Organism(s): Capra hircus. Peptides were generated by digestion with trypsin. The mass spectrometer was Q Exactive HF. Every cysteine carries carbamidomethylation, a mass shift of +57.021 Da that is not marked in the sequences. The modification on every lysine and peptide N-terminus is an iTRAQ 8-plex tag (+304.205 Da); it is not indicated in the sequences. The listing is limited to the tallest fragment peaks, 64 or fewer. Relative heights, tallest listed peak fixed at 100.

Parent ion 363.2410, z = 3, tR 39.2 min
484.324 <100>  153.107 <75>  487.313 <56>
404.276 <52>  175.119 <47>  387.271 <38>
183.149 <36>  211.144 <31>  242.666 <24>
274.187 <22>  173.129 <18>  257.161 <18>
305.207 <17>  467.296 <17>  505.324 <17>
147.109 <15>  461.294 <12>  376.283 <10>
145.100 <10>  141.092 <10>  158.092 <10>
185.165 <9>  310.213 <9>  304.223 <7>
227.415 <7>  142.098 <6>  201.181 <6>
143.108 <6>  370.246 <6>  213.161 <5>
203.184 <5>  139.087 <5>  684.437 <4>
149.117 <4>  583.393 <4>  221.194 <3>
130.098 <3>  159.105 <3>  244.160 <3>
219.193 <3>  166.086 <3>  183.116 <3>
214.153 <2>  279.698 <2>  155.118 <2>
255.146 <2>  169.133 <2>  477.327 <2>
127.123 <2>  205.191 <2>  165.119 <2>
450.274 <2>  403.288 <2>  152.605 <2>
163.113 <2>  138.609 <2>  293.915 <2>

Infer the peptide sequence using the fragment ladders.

The precursor ion at m/z 363.2410 carries charge 3+, so its neutral mass is 1086.701 Da.

Starting from water plus a proton (19.018), the y series reads from the C-terminus:
y1 175.119: +156.101 = R
y2 274.187: +99.068 = V
y3 387.271: +113.084 = L/I
y4 484.324: +97.053 = P
y5 583.393: +99.069 = V
y6 684.437: +101.044 = T
Delta mass, final y ion to intact peptide (MH+): 403.27 = V with the terminal +304.21

We read the b series from the N-terminus, starting from a proton (1.007):
b1 404.276: +403.269 = V with the terminal +304.21
b2 505.324: +101.048 = T

The matching peptide is VTVPLVR; 1086.707 Da is its calculated mass. The ladders do not distinguish L from I.

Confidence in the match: 0.99
Annotation:
175.119 → y1
274.187 → y2
387.271 → y3
484.324 → y4
242.666 → y4²⁺
583.393 → y5
684.437 → y6
404.276 → b1
505.324 → b2
158.092 → y1-NH3
257.161 → y2-NH3
370.246 → y3-NH3
467.296 → y4-NH3
487.313 → b2-H2O
376.283 → a1
183.149 → internal PL-CO
185.165 → internal LV-CO
211.144 → internal PL
213.161 → internal LV
310.213 → internal VPL